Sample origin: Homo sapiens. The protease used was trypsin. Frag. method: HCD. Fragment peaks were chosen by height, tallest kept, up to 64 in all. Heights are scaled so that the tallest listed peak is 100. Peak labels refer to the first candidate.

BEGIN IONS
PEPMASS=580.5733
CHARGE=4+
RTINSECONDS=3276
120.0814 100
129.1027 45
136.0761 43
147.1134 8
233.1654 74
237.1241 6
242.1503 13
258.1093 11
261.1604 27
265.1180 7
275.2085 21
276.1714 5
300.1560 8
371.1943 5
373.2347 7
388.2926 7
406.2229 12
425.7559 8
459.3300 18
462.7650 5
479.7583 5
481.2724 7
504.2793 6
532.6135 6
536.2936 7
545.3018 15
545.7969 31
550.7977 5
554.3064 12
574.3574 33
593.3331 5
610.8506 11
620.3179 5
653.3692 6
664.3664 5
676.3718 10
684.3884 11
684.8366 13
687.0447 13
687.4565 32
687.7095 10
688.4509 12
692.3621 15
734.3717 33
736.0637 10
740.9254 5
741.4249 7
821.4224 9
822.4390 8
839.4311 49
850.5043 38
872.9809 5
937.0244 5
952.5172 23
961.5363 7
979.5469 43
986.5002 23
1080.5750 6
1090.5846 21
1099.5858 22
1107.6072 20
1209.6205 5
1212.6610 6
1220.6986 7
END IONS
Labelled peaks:
147.1134 y(1) +K
275.2085 y(2) +K
388.2926 y(3) +I
459.3300 y(4) +A
574.3574 y(5) +D
850.5043 y(7) +YL
425.7559 y(7)++
979.5469 y(8) +E
1107.6072 y(9) +Q
554.3064 y(9)++
1220.6986 y(10) +L
610.8506 y(10)++
684.3884 y(11)++ +F
740.9254 y(12)++ +L
872.9809 y(14)++ +TY
937.0244 y(15)++ +K
687.0447 y(17)+++ +GE
736.0637 y(18)+++ +F
261.1604 b(2) +LF
676.3718 b(6)
839.4311 b(7) +Y
952.5172 b(8) +L
1099.5858 b(9) +F
1212.6610 b(10) +L
129.1027 y(1)-H2O
961.5363 y(8)-H2O
481.2724 y(8)-H2O++
1090.5846 y(9)-NH3
545.3018 y(9)-H2O++
545.7969 y(9)-NH3++
821.4224 b(7)-H2O
233.1654 a(2)
237.1241 internal TY-CO
242.1503 internal LQ
258.1093 internal QE
265.1180 internal TY
300.1560 internal LDA
371.1943 internal LQE
120.0814 immonium F
136.0761 immonium Y
741.4249 y(12)++ isotope
Match: LFGEKTYLFLQEYLDAIKK, probability 99%
Elemental formula: C112H171N23O30 | Precursor error: +3.4 ppm | Cleavages seen: 16 of 18 | Protein match: Serpin B3 (SERPINB3, P29508) | Neutral mass: 2318.264 Da